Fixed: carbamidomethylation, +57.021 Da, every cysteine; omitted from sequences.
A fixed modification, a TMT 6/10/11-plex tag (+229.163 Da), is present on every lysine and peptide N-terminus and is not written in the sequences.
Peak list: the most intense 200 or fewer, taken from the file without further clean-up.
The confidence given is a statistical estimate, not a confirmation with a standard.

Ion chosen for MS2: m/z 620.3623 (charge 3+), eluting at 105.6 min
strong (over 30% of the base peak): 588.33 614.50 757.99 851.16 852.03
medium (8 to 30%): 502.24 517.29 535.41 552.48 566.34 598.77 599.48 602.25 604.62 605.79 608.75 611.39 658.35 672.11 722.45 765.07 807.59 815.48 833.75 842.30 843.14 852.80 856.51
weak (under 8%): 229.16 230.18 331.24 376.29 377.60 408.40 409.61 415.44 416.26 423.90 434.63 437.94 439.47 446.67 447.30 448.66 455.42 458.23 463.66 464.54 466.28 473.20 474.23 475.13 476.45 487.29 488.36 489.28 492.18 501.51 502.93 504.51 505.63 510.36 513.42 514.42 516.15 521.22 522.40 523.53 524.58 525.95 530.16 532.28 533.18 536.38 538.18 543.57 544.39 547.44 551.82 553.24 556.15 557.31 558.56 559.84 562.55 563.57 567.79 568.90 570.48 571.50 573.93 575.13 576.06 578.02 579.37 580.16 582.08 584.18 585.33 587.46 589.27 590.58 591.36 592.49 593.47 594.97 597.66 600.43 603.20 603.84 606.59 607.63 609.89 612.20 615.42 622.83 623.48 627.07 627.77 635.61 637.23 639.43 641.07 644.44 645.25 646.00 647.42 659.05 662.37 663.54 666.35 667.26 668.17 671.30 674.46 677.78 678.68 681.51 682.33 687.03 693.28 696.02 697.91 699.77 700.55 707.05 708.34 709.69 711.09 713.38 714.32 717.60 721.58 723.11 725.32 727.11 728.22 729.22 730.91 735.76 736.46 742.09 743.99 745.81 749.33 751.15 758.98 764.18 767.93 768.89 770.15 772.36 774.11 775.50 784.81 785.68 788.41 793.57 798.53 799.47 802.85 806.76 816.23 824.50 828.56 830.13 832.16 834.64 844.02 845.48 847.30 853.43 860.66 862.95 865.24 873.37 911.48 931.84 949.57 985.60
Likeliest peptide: TGEKEQLAQAVAR
Confidence: high
PTMs: only the fixed ones
Intensity explained: 26%
Cleavages seen: 9 of 12
From protein: Vigilin (Hdlbp, Q9Z1A6)
Order taken from the database: G2-E3, K4-E5, L7-A8
Explained peaks:
416.26 → y4
544.39 → y5
856.51 → y8
672.11 → y10^2+
765.07 → y12^2+
331.24 → b1
517.29 → b3
502.24 → b5^2+
566.34 → b6^2+
658.35 → b8^2+
722.45 → b9^2+
757.99 → b10^2+
807.59 → b11^2+
843.14 → b12^2+
614.50 → prec-H2O^3+

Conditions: The sample under study is from Rattus norvegicus. Experimental condition: strain: Han Wistar (RjHan:WI); time: 12 weeks on diet; diet: CDAA and CSAA animals mixed in one TMT plex. Digestion protease: trypsin. Instrument and fragmentation method: Orbitrap Fusion Lumos, CID. MS2 resolution: low (0.5 m/z tolerance).